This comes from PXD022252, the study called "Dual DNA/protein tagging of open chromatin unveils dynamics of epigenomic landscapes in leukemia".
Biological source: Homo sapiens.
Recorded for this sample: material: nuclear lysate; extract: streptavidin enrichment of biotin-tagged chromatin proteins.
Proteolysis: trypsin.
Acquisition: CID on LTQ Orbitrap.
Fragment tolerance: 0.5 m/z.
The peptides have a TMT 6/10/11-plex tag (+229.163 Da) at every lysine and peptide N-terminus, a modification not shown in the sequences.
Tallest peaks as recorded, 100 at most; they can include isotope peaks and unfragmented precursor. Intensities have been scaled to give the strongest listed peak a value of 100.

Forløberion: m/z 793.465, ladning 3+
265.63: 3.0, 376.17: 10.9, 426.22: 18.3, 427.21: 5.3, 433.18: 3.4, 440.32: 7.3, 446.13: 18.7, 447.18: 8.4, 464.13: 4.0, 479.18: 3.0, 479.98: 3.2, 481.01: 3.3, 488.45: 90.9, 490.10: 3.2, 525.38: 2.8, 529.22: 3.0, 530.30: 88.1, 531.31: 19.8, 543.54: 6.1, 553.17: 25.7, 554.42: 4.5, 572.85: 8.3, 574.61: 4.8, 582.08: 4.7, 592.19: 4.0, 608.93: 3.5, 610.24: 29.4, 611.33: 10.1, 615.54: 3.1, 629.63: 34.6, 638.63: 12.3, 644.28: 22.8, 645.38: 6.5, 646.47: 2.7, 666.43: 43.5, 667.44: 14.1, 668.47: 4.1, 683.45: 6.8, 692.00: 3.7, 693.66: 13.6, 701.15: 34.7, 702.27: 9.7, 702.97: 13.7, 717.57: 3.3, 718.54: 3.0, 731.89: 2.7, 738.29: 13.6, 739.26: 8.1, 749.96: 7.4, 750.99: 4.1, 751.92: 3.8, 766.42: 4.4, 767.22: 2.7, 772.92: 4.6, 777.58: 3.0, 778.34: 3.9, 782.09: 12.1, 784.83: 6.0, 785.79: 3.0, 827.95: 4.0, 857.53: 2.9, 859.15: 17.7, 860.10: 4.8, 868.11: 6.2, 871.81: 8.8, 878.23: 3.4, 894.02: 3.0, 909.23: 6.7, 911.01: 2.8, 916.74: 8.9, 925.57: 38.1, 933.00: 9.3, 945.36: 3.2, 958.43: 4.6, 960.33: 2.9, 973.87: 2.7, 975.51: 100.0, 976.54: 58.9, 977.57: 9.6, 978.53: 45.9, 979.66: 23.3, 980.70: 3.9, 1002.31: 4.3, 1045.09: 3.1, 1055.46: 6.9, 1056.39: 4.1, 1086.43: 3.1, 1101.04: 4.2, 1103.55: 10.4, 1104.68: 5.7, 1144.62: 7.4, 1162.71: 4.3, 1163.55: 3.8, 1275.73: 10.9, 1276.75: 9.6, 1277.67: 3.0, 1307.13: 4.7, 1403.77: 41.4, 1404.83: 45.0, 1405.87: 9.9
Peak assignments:
y7	975.51
y7^2	488.45
y3	530.30
y7 13C	976.54
b7	978.53
b11 13C	1404.83
b4	666.43
b11	1403.77
y11^2	701.15
b10-H2O^2	629.63
b3	553.17
b7 13C	979.66
y4	644.28
y3 13C	531.31
b14-H2O^2	859.15
b4 13C	667.44
b10^2	638.63
b10	1275.73
y1	376.17
y8	1103.55
b10 13C	1276.75
b9-H2O^2	572.85
b9-H2O	1144.62
b2	440.32
y4 13C	645.38
y8 13C	1104.68
y7-NH3	958.43
b9	1162.71
b9 13C	1163.55
y9^2	608.93
y2	433.18
y3^2	265.63
a3	525.38
Rank 1: PLLIQPSPSLQPSFNPGK
Posterior probability: 99%
Other contenders: none
Mods: only the fixed ones
Elemental formula: C105[13C]8H182N24[15N]2O29
Calculated mass: 2377.3775 Da
Bond coverage: 11 of 17
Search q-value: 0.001
Observed mass: 2377.373 Da